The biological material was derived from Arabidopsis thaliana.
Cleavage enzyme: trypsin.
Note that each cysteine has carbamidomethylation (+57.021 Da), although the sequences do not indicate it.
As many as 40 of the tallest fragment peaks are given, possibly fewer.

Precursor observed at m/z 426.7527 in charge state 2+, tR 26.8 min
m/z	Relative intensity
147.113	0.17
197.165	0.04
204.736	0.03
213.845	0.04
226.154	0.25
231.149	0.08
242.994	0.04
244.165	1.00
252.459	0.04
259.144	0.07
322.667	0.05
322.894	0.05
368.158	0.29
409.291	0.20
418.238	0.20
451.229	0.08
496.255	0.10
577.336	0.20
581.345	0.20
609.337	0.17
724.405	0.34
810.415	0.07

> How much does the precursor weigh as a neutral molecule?
851.491 Da, from (m/z − 1.00728) × 2.

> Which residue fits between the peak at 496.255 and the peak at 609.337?
The two peaks differ by 113.082; this matches leucine or isoleucine (L/I), residue mass 113.084.

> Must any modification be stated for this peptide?
No, none to report.

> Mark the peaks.
147.11: y1 +K, 244.17: y2 +P, 577.34: y5 +GYI, 724.41: y6 +F, 496.26: b4, 609.34: b5 +I, 226.15: y2-18, 259.14: b2-17, 581.35: a5, 418.24: p-17^2, 368.16: int(FGY)

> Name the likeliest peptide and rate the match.
KFGYIPK [99%]

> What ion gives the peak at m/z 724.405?
m/z 724.405 represents y6, namely the last 6 residues (FGYIPK), charge 1+.